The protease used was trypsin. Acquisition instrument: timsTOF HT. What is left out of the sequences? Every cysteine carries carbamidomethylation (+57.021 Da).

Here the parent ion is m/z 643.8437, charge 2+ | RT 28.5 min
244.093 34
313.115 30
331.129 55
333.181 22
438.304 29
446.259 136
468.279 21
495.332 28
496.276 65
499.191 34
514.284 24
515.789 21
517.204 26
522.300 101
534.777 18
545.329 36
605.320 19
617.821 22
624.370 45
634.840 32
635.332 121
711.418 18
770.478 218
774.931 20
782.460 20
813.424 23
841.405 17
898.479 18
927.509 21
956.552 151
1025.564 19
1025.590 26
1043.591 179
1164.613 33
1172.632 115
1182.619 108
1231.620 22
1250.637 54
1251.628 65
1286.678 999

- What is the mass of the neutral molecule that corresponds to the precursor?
  The calculation (m/z − 1.00728) × 2 returns 1285.673 Da.

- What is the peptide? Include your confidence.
  NESWKPVLGEK 0.99

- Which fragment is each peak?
  333.181: y3
446.259: y4
545.329: y5
770.478: y7
956.552: y8
1043.591: y9
522.300: y9++
1172.632: y10
244.093: b2
331.129: b3
517.204: b4
624.370: y6-H2O
1025.590: y9-H2O
313.115: b3-H2O
499.191: b4-H2O
634.840: precursor-H2O++
635.332: precursor-NH3++
1286.678: precursor
438.304: internal KPVL
496.276: internal PVLGE

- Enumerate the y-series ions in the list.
  y3, y4, y5, y7, y8, y9 and y10.

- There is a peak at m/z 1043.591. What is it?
  The peak at m/z 1043.591 comes from y9, that is, the last 9 residues (SWKPVLGEK), charge 1+.

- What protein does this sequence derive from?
  Glycoside hydrolase family 97 protein (D1632_09160, A0A3M7LCK0), residues 99 to 109; number of other genes with the same peptide: 1.

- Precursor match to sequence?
  The error is +4.8 ppm, given a calculated m/z of 643.8406.